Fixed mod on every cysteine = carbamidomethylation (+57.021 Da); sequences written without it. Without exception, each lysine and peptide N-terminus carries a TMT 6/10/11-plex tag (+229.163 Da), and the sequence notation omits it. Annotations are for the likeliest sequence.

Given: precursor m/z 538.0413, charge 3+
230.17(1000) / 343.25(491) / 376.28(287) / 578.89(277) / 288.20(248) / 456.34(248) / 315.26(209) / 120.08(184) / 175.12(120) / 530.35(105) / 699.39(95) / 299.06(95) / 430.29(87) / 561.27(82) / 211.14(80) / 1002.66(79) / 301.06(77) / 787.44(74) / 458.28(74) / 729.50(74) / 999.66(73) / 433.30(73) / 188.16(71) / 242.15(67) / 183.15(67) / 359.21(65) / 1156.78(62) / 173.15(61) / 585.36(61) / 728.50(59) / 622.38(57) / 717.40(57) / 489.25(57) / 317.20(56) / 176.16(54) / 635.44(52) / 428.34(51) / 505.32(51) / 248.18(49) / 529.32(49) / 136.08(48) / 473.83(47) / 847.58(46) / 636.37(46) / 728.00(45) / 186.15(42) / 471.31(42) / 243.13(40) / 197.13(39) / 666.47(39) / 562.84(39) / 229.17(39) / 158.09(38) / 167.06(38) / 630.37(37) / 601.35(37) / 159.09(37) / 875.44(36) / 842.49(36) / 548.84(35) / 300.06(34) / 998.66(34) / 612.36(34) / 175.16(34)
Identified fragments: 376.28 -> y1 +K | 847.58 -> y3 +NK | 473.83 -> y4^2 +V | 1156.78 -> y6 +PL | 578.89 -> y6^2 | 635.44 -> y7^2 +L | 343.25 -> b1 +L | 456.34 -> b2 +L | 666.47 -> b4 +PL | 315.26 -> a1 | 428.34 -> a2 | 230.17 -> intact tag
Peptide matches:
  LLPLVNKK: very strong, 98%
Modifications: only the fixed ones
Elemental formula: C68[13C]12H141N14[15N]3O16
Theoretical neutral mass: 1611.1056 Da
Cleavages seen: 5 of 7
Observed mass: 1611.102 Da
Termini: one end was not made by the enzyme

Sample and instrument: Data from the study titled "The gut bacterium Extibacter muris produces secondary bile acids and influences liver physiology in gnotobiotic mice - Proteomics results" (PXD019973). This sample is of Mus musculus origin. Sample details: material: liver. Cleavage enzyme: trypsin. The experiment used Q Exactive HF as its mass spectrometer.